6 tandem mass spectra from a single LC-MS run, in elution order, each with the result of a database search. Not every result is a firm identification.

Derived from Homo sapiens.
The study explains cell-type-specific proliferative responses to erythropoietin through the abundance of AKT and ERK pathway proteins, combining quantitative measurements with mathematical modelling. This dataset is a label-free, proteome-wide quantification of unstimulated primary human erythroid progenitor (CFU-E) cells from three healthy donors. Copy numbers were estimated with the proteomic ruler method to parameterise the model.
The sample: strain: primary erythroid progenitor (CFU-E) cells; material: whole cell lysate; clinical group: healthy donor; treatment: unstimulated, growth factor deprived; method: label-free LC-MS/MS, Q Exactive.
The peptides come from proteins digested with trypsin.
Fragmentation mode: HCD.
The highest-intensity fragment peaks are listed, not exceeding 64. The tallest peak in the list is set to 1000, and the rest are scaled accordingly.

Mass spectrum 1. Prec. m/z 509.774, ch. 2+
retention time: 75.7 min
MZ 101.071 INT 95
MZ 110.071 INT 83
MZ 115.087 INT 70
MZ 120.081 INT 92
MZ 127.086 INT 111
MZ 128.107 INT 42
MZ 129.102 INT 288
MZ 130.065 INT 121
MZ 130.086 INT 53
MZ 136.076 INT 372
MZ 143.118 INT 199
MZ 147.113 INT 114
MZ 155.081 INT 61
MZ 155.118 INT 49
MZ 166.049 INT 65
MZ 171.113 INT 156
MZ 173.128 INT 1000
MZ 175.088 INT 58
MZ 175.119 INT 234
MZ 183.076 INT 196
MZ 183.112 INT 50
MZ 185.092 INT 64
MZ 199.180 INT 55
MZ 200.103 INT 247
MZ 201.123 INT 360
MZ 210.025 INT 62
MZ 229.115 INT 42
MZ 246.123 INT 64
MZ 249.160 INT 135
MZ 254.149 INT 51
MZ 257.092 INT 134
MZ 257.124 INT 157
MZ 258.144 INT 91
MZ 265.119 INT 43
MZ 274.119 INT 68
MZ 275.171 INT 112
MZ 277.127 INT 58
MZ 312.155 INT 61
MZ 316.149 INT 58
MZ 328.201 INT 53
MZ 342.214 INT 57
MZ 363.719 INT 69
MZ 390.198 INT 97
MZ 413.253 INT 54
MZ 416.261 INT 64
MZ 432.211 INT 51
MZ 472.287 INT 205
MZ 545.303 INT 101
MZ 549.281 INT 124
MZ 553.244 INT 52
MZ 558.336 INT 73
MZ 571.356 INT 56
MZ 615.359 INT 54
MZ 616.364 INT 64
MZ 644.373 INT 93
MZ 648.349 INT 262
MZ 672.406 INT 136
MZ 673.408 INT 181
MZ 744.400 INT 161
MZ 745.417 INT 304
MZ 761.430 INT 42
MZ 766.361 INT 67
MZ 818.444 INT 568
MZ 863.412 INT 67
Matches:
1) AQGIVTC(cam)LR selected as M+1, 90%
Protein match: NADH dehydrogenase (ubiquinone) complex I, assembly factor 6 (NDUFAF6, Q330K2); Species: Homo sapiens
Peak identities: 101.071 is imm. Q; 175.119 is y1; 183.076 is b2-NH3; 200.103 is b2; 257.124 is b3; 549.281 is y4; 648.349 is y5; 744.400 is y6-NH3; 761.430 is y6

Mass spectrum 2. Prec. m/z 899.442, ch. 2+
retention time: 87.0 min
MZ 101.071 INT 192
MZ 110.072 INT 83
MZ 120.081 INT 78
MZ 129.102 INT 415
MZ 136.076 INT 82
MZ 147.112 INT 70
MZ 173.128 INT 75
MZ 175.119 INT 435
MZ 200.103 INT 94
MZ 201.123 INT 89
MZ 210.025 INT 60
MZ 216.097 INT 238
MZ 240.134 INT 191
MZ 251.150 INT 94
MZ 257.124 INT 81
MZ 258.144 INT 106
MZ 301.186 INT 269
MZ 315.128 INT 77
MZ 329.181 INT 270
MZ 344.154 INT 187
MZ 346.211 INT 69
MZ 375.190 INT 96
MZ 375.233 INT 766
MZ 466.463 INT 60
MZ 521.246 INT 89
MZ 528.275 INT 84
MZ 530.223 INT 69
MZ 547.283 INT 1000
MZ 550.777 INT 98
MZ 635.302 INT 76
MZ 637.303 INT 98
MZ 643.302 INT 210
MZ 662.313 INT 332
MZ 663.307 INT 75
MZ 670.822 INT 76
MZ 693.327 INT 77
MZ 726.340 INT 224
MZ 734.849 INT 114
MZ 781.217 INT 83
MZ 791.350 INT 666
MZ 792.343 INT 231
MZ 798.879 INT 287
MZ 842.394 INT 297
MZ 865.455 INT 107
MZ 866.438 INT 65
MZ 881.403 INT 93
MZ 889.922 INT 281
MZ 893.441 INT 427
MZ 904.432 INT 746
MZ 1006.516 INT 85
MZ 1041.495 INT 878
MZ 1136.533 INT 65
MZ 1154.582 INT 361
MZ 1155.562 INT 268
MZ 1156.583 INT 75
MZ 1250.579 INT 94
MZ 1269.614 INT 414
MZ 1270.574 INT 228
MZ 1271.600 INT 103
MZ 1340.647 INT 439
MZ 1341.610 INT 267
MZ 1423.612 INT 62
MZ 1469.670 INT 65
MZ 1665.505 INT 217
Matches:
1) LSGAQADLHIEDGDSIR selected as M+1, 90%
Protein match: Persulfide dioxygenase ETHE1, mitochondrial (ETHE1, O95571); Species: Homo sapiens
Peak identities: 101.071 is imm. Q; 110.072 is imm. H; 173.128 is a2; 175.119 is y1; 200.103 is internal-AQ; 201.123 is b2; 216.097 is internal-SGA; 240.134 is b3-H2O; 251.150 is internal-LH; 257.124 is internal-GAQ; 258.144 is b3; 301.186 is a4; 315.128 is internal-QAD; 329.181 is b4; 344.154 is internal-SGAQ; 375.233 is y3; 521.246 is y9++; 528.275 is b6; 547.283 is y5; 635.302 is y11++; 643.302 is b7; 662.313 is y6; 670.822 is y12++; 726.340 is y13-NH3++; 734.849 is y13++; 791.350 is y7; 798.879 is y15++; 842.394 is y16++; 865.455 is a9; 889.922 is p-H2O++; 893.441 is b9; 904.432 is y8; 1006.516 is b10; 1041.495 is y9; 1154.582 is y10; 1250.579 is b12; 1269.614 is y11; 1340.647 is y12

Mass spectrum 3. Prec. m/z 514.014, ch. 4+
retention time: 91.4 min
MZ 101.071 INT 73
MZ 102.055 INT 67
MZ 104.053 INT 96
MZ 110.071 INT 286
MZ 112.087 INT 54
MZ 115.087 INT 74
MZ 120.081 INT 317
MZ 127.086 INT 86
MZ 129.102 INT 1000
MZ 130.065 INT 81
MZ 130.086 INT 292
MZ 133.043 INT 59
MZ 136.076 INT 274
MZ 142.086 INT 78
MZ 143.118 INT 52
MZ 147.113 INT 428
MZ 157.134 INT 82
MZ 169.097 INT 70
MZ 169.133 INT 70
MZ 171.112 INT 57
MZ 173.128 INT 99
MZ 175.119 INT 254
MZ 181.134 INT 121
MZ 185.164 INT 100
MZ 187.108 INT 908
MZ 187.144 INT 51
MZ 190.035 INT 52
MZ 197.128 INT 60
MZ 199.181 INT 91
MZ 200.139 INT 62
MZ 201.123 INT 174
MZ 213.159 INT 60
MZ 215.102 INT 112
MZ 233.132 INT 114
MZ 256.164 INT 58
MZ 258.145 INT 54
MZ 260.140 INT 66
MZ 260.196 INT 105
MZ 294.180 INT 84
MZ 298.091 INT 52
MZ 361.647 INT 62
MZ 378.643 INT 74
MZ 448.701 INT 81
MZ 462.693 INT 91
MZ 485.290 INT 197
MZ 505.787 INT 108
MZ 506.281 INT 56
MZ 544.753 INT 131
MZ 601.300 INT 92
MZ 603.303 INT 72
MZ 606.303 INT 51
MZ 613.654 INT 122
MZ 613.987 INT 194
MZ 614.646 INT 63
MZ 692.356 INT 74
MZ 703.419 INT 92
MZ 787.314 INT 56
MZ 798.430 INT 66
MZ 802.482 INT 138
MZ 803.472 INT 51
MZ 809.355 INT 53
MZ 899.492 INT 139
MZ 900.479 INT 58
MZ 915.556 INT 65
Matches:
1) DVMKEM(ox)GGHHIVALC(cam)VLK, 50%
2) DVM(ox)KEMGGHHIVALC(cam)VLK, 40%
Protein match: Hypoxanthine-guanine phosphoribosyltransferase (HPRT1, P00492); Species: Homo sapiens
Peak identities (first sequence): 102.055 is imm. E; 104.053 is imm. M; 110.071 is imm. H; 129.102 is y1-H2O; 130.086 is y1-NH3; 133.043 is imm. C(cam); 147.113 is y1; 187.108 is a2; 215.102 is b2; 260.196 is y2; 613.654 is y16+++; 613.987 is y16+++ 13C; 703.419 is y6; 802.482 is y7; 915.556 is y8

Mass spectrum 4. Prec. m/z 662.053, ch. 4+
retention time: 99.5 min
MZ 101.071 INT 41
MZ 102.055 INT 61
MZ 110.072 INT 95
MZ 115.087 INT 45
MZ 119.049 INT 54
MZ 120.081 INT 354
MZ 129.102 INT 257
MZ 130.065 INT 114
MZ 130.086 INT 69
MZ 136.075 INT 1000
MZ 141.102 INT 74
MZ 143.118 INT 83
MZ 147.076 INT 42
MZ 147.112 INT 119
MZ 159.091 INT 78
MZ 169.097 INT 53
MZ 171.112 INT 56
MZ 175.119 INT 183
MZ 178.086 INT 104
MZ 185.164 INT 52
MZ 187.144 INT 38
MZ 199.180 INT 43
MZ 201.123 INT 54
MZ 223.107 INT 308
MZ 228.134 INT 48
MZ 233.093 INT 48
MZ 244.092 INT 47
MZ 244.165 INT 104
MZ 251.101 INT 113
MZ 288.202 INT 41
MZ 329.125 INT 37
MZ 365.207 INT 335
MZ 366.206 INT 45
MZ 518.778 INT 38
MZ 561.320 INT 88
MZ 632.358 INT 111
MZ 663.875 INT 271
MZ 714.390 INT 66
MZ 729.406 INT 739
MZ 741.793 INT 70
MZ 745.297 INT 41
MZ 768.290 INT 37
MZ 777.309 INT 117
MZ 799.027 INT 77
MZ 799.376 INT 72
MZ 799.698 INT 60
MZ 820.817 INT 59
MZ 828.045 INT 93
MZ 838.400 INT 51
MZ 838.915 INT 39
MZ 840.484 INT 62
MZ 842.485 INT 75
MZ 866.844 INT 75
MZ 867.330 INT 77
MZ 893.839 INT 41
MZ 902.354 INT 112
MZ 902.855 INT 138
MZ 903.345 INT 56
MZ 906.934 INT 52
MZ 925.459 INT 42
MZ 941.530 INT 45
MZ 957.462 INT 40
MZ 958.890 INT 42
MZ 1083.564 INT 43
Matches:
1) YSSSFC(cam)THDRNTM(ox)EALPAC(cam)LLR, 99%
Protein match: Thymidine kinase, cytosolic (TK1, P04183); Species: Homo sapiens
Peak identities: 102.055 is imm. E; 110.072 is imm. H; 120.081 is imm. F; 136.075 is imm. Y; 141.102 is internal-PA-CO; 169.097 is internal-PA; 175.119 is y1; 223.107 is a2; 233.093 is b2-H2O; 251.101 is b2; 288.202 is y2; 329.125 is internal-PAC(cam); 365.207 is y6++; 561.320 is y4; 632.358 is y5; 729.406 is y6; 799.027 is y20+++; 828.045 is y21+++; 838.400 is y14++; 842.485 is y7; 866.844 is b14++; 893.839 is b15-NH3++; 902.354 is b15++; 902.855 is b15++ 13C; 906.934 is y15++; 957.462 is y16++; 958.890 is b16++

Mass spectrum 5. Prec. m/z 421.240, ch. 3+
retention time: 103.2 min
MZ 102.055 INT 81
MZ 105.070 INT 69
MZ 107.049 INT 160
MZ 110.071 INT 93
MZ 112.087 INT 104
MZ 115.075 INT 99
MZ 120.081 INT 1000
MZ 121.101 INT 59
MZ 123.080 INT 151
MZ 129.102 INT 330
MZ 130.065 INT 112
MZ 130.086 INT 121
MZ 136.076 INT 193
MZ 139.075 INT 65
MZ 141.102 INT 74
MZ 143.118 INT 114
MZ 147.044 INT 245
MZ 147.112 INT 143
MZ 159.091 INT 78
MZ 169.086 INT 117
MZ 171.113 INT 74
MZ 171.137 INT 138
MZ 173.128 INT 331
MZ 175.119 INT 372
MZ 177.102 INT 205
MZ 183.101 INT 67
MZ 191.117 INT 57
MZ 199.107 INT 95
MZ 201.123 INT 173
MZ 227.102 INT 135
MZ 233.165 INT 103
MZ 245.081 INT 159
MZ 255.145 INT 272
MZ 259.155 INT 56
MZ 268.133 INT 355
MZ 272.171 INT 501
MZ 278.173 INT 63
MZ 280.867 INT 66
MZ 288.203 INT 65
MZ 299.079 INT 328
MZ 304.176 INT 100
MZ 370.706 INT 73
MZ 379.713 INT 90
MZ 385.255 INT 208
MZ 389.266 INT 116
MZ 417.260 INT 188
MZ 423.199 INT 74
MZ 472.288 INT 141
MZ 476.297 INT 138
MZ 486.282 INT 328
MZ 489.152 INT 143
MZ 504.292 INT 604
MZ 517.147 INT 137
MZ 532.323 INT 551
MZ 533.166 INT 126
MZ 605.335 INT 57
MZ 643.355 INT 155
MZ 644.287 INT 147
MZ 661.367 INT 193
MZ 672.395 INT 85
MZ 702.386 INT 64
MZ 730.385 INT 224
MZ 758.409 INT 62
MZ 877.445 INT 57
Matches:
1) RFLSPEFIPR, 99%
Protein match: Large ribosomal subunit protein bL19m (MRPL19, P49406); Species: Homo sapiens
Peak identities: 102.055 is imm. E; 112.087 is imm. R-NH3; 120.081 is imm. F; 173.128 is internal-LS-CO; 175.119 is y1; 199.107 is internal-PE-CO; 201.123 is internal-LS; 227.102 is internal-PE; 255.145 is y2-NH3; 272.171 is y2; 304.176 is b2; 370.706 is y6-H2O++; 379.713 is y6++; 385.255 is y3; 389.266 is a3; 417.260 is b3; 476.297 is a4; 486.282 is b4-H2O; 504.292 is b4; 532.323 is y4; 643.355 is y5-H2O; 661.367 is y5; 730.385 is b6

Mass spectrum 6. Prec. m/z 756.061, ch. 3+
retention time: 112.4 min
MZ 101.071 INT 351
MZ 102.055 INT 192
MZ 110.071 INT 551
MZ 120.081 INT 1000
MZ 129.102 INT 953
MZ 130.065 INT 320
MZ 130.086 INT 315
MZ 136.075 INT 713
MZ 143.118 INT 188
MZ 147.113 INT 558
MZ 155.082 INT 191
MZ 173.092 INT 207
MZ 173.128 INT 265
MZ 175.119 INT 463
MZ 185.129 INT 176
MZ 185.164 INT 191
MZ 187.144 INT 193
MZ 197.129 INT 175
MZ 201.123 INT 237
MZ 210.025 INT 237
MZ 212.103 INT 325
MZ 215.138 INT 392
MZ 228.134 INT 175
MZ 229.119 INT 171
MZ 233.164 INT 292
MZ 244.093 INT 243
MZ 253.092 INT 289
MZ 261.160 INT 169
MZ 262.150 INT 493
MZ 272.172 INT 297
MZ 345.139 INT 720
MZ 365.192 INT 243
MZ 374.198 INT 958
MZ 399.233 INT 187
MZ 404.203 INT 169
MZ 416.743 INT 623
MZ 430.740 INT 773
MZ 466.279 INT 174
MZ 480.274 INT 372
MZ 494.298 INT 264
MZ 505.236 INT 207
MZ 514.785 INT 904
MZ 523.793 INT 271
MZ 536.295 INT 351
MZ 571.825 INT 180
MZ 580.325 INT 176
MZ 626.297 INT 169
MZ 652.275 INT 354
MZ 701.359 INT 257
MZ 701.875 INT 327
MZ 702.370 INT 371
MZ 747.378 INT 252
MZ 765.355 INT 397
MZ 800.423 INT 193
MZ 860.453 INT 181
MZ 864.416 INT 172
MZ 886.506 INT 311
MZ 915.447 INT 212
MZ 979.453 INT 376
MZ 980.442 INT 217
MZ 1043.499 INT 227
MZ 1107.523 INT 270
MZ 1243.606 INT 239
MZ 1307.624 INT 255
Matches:
1) ELRHPNIVSLQDVLM(ox)QDSR, 99%
Protein match: Cyclin-dependent kinase 1 (CDK1, P06493); Species: Homo sapiens
Peak identities: 101.071 is imm. Q; 102.055 is a1; 110.071 is imm. H; 173.128 is internal-SL-CO; 175.119 is y1; 201.123 is internal-SL; 212.103 is internal-PN; 215.138 is a2; 228.134 is internal-NI; 244.093 is internal-QD; 262.150 is y2; 365.192 is b6-H2O++; 374.198 is b6++; 399.233 is b3; 430.740 is b7++; 480.274 is b8++; 505.236 is y4; 514.785 is b9-H2O++; 523.793 is b9++; 536.295 is b4; 571.825 is b10-NH3++; 580.325 is b10++; 652.275 is y5; 701.359 is y6-CH4SO; 701.875 is b12++; 702.370 is b12++ 13C; 765.355 is y6; 800.423 is y7-CH4SO; 864.416 is y7; 915.447 is y8-CH4SO; 979.453 is y8; 1107.523 is y9; 1307.624 is y11